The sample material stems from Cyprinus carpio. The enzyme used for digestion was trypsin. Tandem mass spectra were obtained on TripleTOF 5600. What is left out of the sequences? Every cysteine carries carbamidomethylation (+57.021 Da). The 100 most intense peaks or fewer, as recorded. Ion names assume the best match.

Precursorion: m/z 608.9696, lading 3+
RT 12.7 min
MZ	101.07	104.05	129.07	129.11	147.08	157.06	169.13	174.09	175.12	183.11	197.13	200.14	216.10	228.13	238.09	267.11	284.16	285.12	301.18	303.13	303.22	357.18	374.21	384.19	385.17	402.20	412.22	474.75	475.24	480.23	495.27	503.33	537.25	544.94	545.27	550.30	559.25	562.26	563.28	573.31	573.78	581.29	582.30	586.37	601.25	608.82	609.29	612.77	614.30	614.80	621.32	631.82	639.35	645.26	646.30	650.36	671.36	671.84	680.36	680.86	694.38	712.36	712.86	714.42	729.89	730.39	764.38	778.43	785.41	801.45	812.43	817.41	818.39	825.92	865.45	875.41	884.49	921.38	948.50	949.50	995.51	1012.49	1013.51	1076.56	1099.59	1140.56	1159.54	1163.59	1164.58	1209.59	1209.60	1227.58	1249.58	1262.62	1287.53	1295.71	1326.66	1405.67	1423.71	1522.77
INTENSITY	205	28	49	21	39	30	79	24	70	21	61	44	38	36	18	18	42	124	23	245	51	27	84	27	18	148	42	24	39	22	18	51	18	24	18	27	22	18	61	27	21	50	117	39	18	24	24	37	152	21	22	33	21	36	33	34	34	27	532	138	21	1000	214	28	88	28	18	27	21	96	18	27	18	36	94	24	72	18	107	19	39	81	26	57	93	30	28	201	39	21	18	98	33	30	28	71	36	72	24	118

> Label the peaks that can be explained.
- y1, 175.12
- y2, 303.22
- y4, 503.33
- y5, 650.36
- y6, 778.43
- y7, 865.45
- y8, 1012.49
- y9, 1140.56
- y10, 1227.58
- y10^2+, 614.30
- y11, 1326.66
- y12, 1423.71
- y12^2+, 712.36
- y13, 1522.77
- y14^2+, 825.92
- b3, 303.13
- b4, 402.20
- y3-NH3^2+, 200.14
- y5-CH4SO, 586.37
- y8-CH4SO, 948.50
- y9-CH4SO, 1076.56
- y9-NH3^2+, 562.26
- y10-CH4SO, 1163.59
- y10-H2O, 1209.59
- y10-CH4SO^2+, 582.30
- y12-H2O, 1405.67
- y12-CH4SO^2+, 680.36
- y14-NH3^2+, 817.41
- b2-H2O, 157.06
- b3-H2O, 285.12
- b4-H2O, 384.19
- b4-NH3, 385.17
- b6-NH3, 581.29
- a2, 147.08
- a4, 374.21
- SQ internal, 216.10
- QV internal, 228.13
- PVS internal, 284.16
- SQVP internal, 412.22
- immonium Q, 101.07
- immonium M, 104.05
- y10^2+ 13C, 614.80
- y12-CH4SO^2+ 13C, 680.86
- y12^2+ 13C, 712.86
- y8-CH4SO 13C, 949.50
- y10-CH4SO 13C, 1164.58

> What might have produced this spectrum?
  SSQVPVSQM[+15.9949]SQM[+15.9949]SIKR (99%)

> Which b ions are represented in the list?
b3 and b4.

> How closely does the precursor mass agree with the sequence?
Compared with the calculated m/z (608.9696), the error amounts to 0.0 ppm.

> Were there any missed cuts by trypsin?
Yes, 1; the enzyme did not cut after K15.